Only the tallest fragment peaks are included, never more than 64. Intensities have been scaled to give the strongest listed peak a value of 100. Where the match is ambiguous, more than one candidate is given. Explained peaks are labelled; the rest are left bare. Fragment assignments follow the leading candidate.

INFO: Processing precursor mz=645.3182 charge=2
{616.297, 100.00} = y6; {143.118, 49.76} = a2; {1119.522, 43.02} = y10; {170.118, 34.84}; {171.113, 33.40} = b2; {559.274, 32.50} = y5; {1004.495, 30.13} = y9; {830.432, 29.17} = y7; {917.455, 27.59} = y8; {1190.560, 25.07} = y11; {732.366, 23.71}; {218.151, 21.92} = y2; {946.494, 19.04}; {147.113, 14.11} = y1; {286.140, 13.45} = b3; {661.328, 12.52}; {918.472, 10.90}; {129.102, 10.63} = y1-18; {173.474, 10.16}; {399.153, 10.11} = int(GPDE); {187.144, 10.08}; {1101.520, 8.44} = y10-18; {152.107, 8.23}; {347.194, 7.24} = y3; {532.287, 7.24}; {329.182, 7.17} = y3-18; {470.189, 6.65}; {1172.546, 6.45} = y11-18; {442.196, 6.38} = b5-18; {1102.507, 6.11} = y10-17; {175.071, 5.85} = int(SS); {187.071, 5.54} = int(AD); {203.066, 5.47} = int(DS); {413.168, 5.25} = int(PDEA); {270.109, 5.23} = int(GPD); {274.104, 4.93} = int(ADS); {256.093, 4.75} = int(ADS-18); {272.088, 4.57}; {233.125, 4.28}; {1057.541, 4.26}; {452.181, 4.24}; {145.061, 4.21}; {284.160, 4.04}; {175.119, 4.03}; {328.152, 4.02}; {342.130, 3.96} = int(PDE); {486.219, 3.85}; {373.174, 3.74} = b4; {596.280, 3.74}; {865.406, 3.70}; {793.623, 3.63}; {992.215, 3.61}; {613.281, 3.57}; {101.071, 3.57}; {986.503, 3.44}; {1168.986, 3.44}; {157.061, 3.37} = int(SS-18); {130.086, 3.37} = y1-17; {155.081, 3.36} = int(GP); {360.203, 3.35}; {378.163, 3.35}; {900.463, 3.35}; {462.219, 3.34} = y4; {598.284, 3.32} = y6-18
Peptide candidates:
1. VADSSK[hydroxyisobutyryl]GPDEAK: 90%
Modifications: hydroxyisobutyrylation on K6; Chemical formula: C53H88N14O23; Precursor error: +5.6 ppm; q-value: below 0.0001

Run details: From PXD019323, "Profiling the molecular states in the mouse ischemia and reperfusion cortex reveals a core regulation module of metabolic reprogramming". The sample was taken from Mus musculus. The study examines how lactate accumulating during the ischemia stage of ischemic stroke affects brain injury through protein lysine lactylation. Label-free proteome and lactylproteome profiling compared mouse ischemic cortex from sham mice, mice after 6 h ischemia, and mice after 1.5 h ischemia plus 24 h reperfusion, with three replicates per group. Proteins were cut into peptides with trypsin. How were the spectra acquired? On Q Exactive Plus, using HCD.